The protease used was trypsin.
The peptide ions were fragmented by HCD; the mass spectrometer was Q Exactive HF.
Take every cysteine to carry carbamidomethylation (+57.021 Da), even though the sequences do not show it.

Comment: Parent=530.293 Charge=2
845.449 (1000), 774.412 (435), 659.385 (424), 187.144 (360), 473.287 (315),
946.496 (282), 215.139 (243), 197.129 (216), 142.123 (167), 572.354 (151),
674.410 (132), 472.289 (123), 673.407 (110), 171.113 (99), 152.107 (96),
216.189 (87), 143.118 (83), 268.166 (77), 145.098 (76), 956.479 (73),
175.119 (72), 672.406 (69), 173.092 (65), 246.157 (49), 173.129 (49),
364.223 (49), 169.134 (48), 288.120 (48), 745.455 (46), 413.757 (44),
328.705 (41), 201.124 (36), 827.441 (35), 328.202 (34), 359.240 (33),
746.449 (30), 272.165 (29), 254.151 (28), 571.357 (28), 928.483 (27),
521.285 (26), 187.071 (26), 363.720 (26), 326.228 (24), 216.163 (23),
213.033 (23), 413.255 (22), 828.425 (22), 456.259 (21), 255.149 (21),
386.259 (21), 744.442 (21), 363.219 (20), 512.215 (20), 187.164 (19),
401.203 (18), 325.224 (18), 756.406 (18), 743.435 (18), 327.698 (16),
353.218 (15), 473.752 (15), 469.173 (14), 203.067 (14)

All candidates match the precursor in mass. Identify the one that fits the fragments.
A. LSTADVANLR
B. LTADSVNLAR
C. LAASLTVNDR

B (LTADSVNLAR).

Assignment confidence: almost certain
What each peak is:
y1 +R 175.12
y2 +A 246.16
y3 +L 359.24
y4 +N 473.29
y5 +V 572.35
y6 +S 659.39
y7 +D 774.41
y8 +A 845.45
y9 +T 946.50
y9^2 473.75
b2 +LT 215.14
b4 +AD 401.20
y4-NH3 456.26
y7-H2O 756.41
y8-H2O 827.44
y8-NH3 828.43
y9-H2O 928.48
b2-H2O 197.13
b3-H2O 268.17
a2 187.14
p-H2O^2 521.29
internal TA-CO 145.10
internal TA 173.09
internal AD 187.07
internal DS 203.07
internal TAD 288.12